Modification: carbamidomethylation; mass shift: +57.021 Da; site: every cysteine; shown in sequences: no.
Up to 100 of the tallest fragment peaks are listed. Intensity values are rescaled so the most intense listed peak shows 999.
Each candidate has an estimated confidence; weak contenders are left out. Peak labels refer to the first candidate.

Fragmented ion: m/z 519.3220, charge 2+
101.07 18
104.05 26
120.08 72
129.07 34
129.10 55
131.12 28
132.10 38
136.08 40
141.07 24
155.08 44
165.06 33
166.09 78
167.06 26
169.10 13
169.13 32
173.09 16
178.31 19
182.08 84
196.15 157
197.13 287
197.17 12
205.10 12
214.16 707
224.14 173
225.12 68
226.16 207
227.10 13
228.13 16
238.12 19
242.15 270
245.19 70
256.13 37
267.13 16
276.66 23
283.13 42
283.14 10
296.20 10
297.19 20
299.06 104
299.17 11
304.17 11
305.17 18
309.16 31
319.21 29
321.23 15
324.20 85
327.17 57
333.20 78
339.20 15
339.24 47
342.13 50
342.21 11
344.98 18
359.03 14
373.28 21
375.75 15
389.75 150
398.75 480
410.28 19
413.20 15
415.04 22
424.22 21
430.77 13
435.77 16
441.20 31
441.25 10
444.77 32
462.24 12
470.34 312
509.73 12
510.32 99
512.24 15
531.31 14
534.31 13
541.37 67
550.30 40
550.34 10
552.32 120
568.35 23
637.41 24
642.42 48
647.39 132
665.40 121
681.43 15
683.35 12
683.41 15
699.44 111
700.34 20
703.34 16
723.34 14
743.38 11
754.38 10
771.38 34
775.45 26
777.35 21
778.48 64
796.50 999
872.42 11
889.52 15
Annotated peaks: 101.07 [a1] | 132.10 [y1] | 155.08 [internal-PG] | 169.10 [internal-AP] | 173.09 [internal-TA] | 214.16 [a2] | 224.14 [b2-H2O] | 225.12 [b2-NH3] | 226.16 [internal-PK] | 238.12 [internal-PGT-H2O] | 242.15 [b2] | 245.19 [y2] | 256.13 [internal-PGT] | 297.19 [internal-APK] | 327.17 [internal-PGTA] | 339.20 [b3] | 339.24 [internal-PKL] | 373.28 [y3] | 389.75 [y8-H2O(2+)] | 398.75 [y8(2+)] | 410.28 [internal-APKL] | 424.22 [internal-PGTAP] | 444.77 [b9-H2O(2+)] | 470.34 [y4] | 510.32 [precursor-H2O(2+)] | 541.37 [y5] | 550.30 [b6-H2O] | 552.32 [internal-PGTAPK] | 642.42 [y6] | 681.43 [y7-H2O] | 699.44 [y7] | 775.45 [b8-H2O] | 778.48 [y8-H2O] | 796.50 [y8] | 889.52 [b9-NH3]
Best match: QLPGTAPKLL - 99%
PTMs: none
Formula: C48H84N12O13

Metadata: The specimen is from Homo sapiens. Sample conditions: method: Orbitrap Fusion Lumos, chymotrypsin digest, EThcD. Protease for the digest: chymotrypsin. Tandem mass spectra were obtained by HCD.